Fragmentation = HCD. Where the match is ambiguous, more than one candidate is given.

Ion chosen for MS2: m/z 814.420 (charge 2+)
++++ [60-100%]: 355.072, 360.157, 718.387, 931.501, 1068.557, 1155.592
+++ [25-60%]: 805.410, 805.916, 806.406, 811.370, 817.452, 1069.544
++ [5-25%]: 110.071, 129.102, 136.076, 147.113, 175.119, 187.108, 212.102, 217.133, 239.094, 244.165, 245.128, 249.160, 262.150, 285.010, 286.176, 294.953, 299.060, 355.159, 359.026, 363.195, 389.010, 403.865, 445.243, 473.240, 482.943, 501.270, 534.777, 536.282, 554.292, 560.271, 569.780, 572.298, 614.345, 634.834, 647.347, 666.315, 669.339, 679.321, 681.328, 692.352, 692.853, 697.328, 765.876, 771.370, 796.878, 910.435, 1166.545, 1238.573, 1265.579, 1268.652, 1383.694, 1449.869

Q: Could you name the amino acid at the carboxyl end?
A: Arginine, i.e. R.

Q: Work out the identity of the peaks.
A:
| m/z | ion |
|---|---|
| 110.071 | H immonium |
| 175.119 | y1 |
| 217.133 | a2 |
| 245.128 | b2 |
| 262.150 | y2 |
| 360.157 | b3 |
| 363.195 | y3 |
| 445.243 | y4-NH3 |
| 473.240 | b4 |
| 534.777 | y10 2+ |
| 560.271 | b5 |
| 569.780 | y11-NH3 2+ |
| 634.834 | y12 2+ |
| 647.347 | y6 |
| 669.339 | a6 |
| 679.321 | b6-H2O |
| 692.352 | y13 2+ |
| 692.853 | y13 2+ M+1 |
| 697.328 | b6 |
| 718.387 | y7 |
| 765.876 | y14 2+ |
| 805.410 | prec-H2O 2+ |
| 805.916 | prec-H2O 2+ M+1 |
| 811.370 | b7 |
| 817.452 | y8 |
| 910.435 | b8 |
| 931.501 | y9 |
| 1068.557 | y10 |
| 1155.592 | y11 |
| 1166.545 | b11 |
| 1268.652 | y12 |
| 1383.694 | y13 |

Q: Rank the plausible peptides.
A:
1) PFDLSHNVAANVTSR (0.99)

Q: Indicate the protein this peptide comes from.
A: Speckle targeted PIP5K1A-regulated poly(A) polymerase (TUT1, Q9H6E5), residues 544 to 558.

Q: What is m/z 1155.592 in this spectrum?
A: m/z 1155.592 is identified as y11, representing the last 11 residues (SHNVAANVTSR), charge 1+.

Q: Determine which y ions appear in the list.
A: y1, y2, y3, y6, y7, y8, y9, y10, y11, y12, y13 and y14.

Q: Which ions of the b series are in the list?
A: b2, b3, b4, b5, b6, b7, b8 and b11.